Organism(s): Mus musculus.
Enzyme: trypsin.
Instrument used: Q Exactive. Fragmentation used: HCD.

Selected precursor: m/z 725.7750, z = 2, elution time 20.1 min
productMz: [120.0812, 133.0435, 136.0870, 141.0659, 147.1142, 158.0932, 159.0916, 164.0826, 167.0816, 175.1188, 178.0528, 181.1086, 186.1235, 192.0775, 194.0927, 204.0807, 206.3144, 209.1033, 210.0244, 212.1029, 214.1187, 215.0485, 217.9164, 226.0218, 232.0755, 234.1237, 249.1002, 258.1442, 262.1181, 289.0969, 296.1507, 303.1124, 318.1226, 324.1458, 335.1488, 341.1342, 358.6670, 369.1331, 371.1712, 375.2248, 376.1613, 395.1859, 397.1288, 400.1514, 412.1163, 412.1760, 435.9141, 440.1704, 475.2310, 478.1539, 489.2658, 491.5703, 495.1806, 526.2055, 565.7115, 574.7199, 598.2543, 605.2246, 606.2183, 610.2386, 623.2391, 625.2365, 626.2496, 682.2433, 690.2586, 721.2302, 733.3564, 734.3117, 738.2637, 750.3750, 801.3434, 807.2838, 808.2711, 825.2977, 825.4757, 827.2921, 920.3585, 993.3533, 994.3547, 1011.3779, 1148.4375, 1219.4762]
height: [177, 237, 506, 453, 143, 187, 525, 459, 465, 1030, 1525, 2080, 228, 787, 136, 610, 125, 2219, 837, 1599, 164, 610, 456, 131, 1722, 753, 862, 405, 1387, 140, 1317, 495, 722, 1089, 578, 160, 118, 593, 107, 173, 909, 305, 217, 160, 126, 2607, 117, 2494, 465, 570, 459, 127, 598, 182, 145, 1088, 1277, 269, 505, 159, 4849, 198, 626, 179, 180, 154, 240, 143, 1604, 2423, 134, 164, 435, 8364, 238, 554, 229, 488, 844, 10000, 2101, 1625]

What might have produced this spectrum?
AC[+57.0215]AHWSDQC[+57.0215]C[+57.0215]R (99%)

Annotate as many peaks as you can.
- 175.1188: y1
- 335.1488: y2
- 495.1806: y3
- 623.2391: y4
- 738.2637: y5
- 825.2977: y6
- 1011.3779: y7
- 1148.4375: y8
- 574.7199: y8++
- 1219.4762: y9
- 610.2386: y9++
- 690.2586: y10++
- 232.0755: b2
- 303.1124: b3
- 440.1704: b4
- 626.2496: b5
- 158.0932: y1-NH3
- 318.1226: y2-NH3
- 478.1539: y3-NH3
- 605.2246: y4-H2O
- 606.2183: y4-NH3
- 807.2838: y6-H2O
- 808.2711: y6-NH3
- 994.3547: y7-NH3
- 565.7115: y8-H2O++
- 204.0807: a2
- 412.1760: a4
- 598.2543: a5
- 181.1086: internal AH-CO
- 209.1033: internal AH
- 289.0969: internal QC[+57.0215]
- 296.1507: internal HW-CO
- 324.1458: internal HW
- 369.1331: internal C[+57.0215]AH
- 395.1859: internal AHW
- 526.2055: internal HWSD
- 133.0435: immonium C(cam)
- 159.0916: immonium W

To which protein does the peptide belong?
Uromodulin (Umod, Q91X17), residues 248 to 258.

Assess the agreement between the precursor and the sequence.
Against the calculated m/z of 725.7741, the error is +1.3 ppm.

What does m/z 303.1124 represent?
For m/z 303.1124, the assignment is b3: the first 3 residues (ACA), charge 1+.